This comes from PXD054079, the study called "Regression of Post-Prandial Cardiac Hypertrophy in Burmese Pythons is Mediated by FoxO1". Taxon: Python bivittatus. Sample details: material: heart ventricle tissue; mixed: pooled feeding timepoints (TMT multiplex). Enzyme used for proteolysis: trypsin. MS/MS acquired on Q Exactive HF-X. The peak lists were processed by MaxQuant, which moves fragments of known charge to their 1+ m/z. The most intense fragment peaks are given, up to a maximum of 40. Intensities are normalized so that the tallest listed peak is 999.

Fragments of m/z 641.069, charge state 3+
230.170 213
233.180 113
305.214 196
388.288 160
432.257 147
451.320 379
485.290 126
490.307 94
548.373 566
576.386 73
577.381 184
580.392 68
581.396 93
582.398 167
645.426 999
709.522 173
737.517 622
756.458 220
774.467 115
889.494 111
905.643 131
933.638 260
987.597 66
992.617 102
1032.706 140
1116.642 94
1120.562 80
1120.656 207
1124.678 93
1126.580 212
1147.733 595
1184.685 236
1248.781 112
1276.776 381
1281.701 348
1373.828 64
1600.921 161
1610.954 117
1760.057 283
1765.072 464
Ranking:
- (tmtpro)-K(tmtpro)PVVDEPPK(tmtpro), secure, 99%
Modifications: a TMTpro tag on the N-terminus, a TMTpro tag on K1 and a TMTpro tag on K9; Chemical formula: C70[13C]21H152N14[15N]6O23; Calculated mass: 1920.1866 Da; Explained intensity: 59%; Backbone bonds with an ion: 7 of 8; Organism: Python bivittatus; Order not shown by the fragments: P2-V3
Annotation: 451.320 [y1], 548.373 [y2], 645.426 [y3], 774.467 [y4], 889.494 [y5], 1184.685 [y8], 737.517 [b1], 933.638 [b3], 1032.706 [b4], 1147.733 [b5], 1276.776 [b6], 1373.828 [b7], 756.458 [y4-H2O], 709.522 [a1], 905.643 [a3], 1248.781 [a6], 305.214 [whole tag]